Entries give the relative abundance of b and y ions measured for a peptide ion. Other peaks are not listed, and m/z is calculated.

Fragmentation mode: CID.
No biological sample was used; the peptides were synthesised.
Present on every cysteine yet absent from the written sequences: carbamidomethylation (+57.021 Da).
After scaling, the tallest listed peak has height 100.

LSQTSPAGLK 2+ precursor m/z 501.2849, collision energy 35
```
> 888.479,14 y(9)
> 855.457,6 b(9)
> 801.446,39 y(8)
> 742.373,1 b(8)
> 685.352,2 b(7)
> 673.388,84 y(7)
> 572.340,48 y(6)
> 517.262,5 b(5)
> 485.308,32 y(5)
> 444.743,24 y(9)++
> 430.230,17 b(4)
> 401.227,100 y(8)++
> 388.255,2 y(4)
> 329.182,5 b(3)
> 317.218,6 y(3)
> 286.674,2 y(6)++
> 260.197,1 y(2)
> 243.158,2 y(5)++
> 201.123,13 b(2)
> 147.113,2 y(1)
```

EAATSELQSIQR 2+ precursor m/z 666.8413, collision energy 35
```
> 1158.564,9 b(11)
> 1132.596,4 y(10)
> 1061.559,15 y(9)
> 1030.505,7 b(10)
> 960.511,40 y(8)
> 917.421,15 b(9)
> 873.479,24 y(7)
> 830.389,33 b(8)
> 744.436,40 y(6)
> 702.330,12 b(7)
> 631.352,75 y(5)
> 602.320,9 y(11)++
> 589.246,13 b(6)
> 566.801,13 y(10)++
> 531.283,15 y(9)++
> 503.294,100 y(4)
> 480.759,3 y(8)++
> 460.204,9 b(5)
> 437.243,1 y(7)++
> 416.262,28 y(3)
> 373.172,6 b(4)
> 372.722,1 y(6)++
> 303.178,25 y(2)
> 272.124,1 b(3)
> 201.087,3 b(2)
```

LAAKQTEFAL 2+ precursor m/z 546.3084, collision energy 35
```
> 978.525,2 y(9)
> 960.515,19 b(9)
> 907.488,18 y(8)
> 889.478,47 b(8)
> 836.451,6 y(7)
> 742.409,27 b(7)
> 708.356,5 y(6)
> 613.367,9 b(6)
> 580.298,3 y(5)
> 512.319,12 b(5)
> 489.766,8 y(9)++
> 480.761,100 b(9)++
> 479.250,12 y(4)
> 454.248,5 y(8)++
> 445.243,41 b(8)++
> 418.729,2 y(7)++
> 384.261,5 b(4)
> 371.708,4 b(7)++
> 350.207,9 y(3)
> 256.166,3 b(3)
> 203.139,9 y(2)
> 185.128,6 b(2)
```

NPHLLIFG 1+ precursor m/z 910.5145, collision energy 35
```
> 835.482,32 b(7)
> 796.472,2 y(7)
> 699.419,100 y(6)
> 688.414,35 b(6)
> 575.330,8 b(5)
> 462.246,2 b(4)
> 449.276,2 y(4)
```

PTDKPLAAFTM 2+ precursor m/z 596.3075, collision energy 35
```
> 1094.555,6 y(10)
> 1042.557,13 b(10)
> 993.507,15 y(9)
> 941.509,76 b(9)
> 878.480,7 y(8)
> 794.441,61 b(8)
> 750.385,14 y(7)
> 723.404,31 b(7)
> 653.333,5 y(6)
> 652.366,14 b(6)
> 547.781,2 y(10)++
> 540.249,8 y(5)
> 539.282,3 b(5)
> 521.782,100 b(10)++
> 497.257,5 y(9)++
> 471.258,22 b(9)++
> 469.212,4 y(4)
> 442.230,16 b(4)
> 439.744,13 y(8)++
> 398.174,21 y(3)
> 362.205,2 b(7)++
> 314.135,6 b(3)
> 251.106,32 y(2)
> 199.108,3 b(2)
```

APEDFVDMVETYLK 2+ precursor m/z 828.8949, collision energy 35
```
> 1510.677,7 b(13)
> 1488.693,14 y(12)
> 1397.593,8 b(12)
> 1359.650,27 y(11)
> 1244.623,35 y(10)
> 1234.530,5 b(11)
> 1133.482,12 b(10)
> 1097.555,81 y(9)
> 1004.439,14 b(9)
> 998.486,100 y(8)
> 905.371,13 b(8)
> 883.459,40 y(7)
> 793.376,69 y(13)++
> 774.330,19 b(7)
> 752.419,33 y(6)
> 744.850,1 y(12)++
> 680.329,1 y(11)++
> 659.304,26 b(6)
> 653.350,36 y(5)
> 560.235,17 b(5)
> 549.281,1 y(9)++
> 524.308,20 y(4)
> 499.747,1 y(8)++
> 442.233,1 y(7)++
> 423.260,6 y(3)
> 413.167,14 b(4)
> 298.140,4 b(3)
> 260.197,6 y(2)
```

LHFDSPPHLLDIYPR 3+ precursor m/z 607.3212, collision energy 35
```
> 1123.626,1 y(9)
> 1026.573,1 y(8)
> 931.442,1 b(8)
> 889.514,7 y(7)
> 794.383,3 b(7)
> 785.407,100 y(13)++
> 776.430,17 y(6)
> 774.896,2 b(13)++
> 711.872,10 y(12)++
> 693.364,2 b(12)++
> 663.346,10 y(5)
> 654.359,32 y(11)++
> 636.822,7 b(11)++
> 610.843,3 y(10)++
> 600.278,1 b(5)
> 579.309,8 b(10)++
> 562.317,3 y(9)++
> 548.319,11 y(4)
> 522.767,12 b(9)++
> 513.246,9 b(4)
> 466.225,14 b(8)++
> 435.235,4 y(3)
> 398.219,5 b(3)
> 251.150,20 b(2)
```

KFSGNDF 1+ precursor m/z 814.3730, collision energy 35
```
> 686.278,38 y(6)
> 649.294,100 b(6)
> 539.210,21 y(5)
> 534.267,9 b(5)
> 452.178,2 y(4)
> 420.224,4 b(4)
> 395.156,3 y(3)
> 363.203,6 b(3)
> 281.113,2 y(2)
> 276.171,3 b(2)
```

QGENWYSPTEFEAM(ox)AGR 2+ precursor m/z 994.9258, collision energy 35
```
> 1686.674,2 b(14)
> 1674.722,4 y(14)
> 1560.679,6 y(13)
> 1468.602,3 b(12)
> 1374.599,34 y(12)
> 1339.559,2 b(11)
> 1211.536,100 y(11)
> 1192.491,2 b(10)
> 1124.504,76 y(10)
> 1063.448,1 b(9)
> 1027.451,2 y(9)
> 930.896,2 y(16)++
> 926.404,5 y(8)
> 902.386,3 y(15)++
> 865.348,9 b(7)
> 837.865,4 y(14)++
> 797.361,19 y(7)
> 780.843,2 y(13)++
> 778.315,9 b(6)
> 650.293,12 y(6)
> 615.252,5 b(5)
> 606.272,3 y(11)++
> 521.250,11 y(5)
> 463.705,2 y(8)++
> 450.213,4 y(4)
> 429.173,3 b(4)
> 315.130,2 b(3)
> 303.178,2 y(3)
```

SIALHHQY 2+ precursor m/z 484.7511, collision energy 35
```
> 787.421,19 b(7)
> 768.379,75 y(6)
> 697.342,17 y(5)
> 659.362,45 b(6)
> 584.258,35 y(4)
> 522.303,14 b(5)
> 447.199,21 y(3)
> 441.235,14 y(7)++
> 394.214,74 b(7)++
> 385.245,100 b(4)
> 349.174,4 y(5)++
> 330.185,2 b(6)++
> 310.140,22 y(2)
> 292.632,22 y(4)++
> 272.160,22 b(3)
> 261.655,1 b(5)++
> 201.123,26 b(2)
> 182.081,33 y(1)
```

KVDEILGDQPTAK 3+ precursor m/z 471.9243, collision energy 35
```
> 998.515,2 b(9)
> 870.457,2 b(8)
> 829.441,5 y(8)
> 755.430,5 b(7)
> 716.357,82 y(7)
> 698.408,33 b(6)
> 659.336,28 y(6)
> 643.335,3 y(12)++
> 634.330,7 b(12)++
> 598.812,10 b(11)++
> 593.801,3 y(11)++
> 585.324,100 b(5)
> 548.288,8 b(10)++
> 544.309,11 y(5)
> 536.288,1 y(10)++
> 499.761,9 b(9)++
> 435.732,13 b(8)++
> 416.250,38 y(4)
> 415.224,42 y(8)++
> 378.219,15 b(7)++
> 358.682,29 y(7)++
> 349.708,37 b(6)++
> 343.198,21 b(3)
> 330.172,7 y(6)++
> 319.198,2 y(3)
> 293.166,3 b(5)++
> 272.658,3 y(5)++
> 228.171,2 b(2)
> 218.150,2 y(2)
> 208.629,4 y(4)++
> 147.113,2 y(1)
```

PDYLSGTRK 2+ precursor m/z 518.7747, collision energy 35
```
> 939.489,11 y(8)
> 890.437,7 b(8)
> 824.462,49 y(7)
> 661.399,43 y(6)
> 576.266,7 b(5)
> 548.315,100 y(5)
> 489.234,17 b(4)
> 470.248,12 y(8)++
> 461.283,62 y(4)
> 445.722,10 b(8)++
> 412.735,84 y(7)++
> 404.262,9 y(3)
> 376.150,45 b(3)
> 331.203,2 y(6)++
> 303.214,2 y(2)
> 274.661,1 y(5)++
> 213.087,32 b(2)
```